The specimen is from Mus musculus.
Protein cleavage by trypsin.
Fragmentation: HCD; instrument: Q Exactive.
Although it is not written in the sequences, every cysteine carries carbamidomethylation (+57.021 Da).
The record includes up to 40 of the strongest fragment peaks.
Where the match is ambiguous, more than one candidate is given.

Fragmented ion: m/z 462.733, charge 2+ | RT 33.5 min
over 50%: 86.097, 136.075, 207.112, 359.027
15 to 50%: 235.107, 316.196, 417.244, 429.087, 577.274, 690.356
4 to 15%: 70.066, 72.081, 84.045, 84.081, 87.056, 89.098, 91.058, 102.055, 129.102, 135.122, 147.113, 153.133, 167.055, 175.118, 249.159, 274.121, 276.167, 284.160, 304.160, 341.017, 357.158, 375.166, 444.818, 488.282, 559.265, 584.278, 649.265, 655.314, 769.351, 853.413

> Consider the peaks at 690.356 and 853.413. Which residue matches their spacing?
With a residue mass of 163.063, tyrosine (Y) matches the gap of 163.057.

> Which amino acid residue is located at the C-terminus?
K = lysine.

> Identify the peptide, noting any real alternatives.
AYICTYK[+6.0201] (prob. 0.99)

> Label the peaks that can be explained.
86.097  imm L/I
135.122  y(1)-H2O+
136.075  imm Y
153.133  y(1)+
207.112  a(2)+
235.107  b(2)+
274.121  internal-IC
316.196  y(2)+
357.158  internal-ICT-H2O
375.166  internal-ICT
417.244  y(3)+
559.265  y(4)-H2O+
577.274  y(4)+
690.356  y(5)+
853.413  y(6)+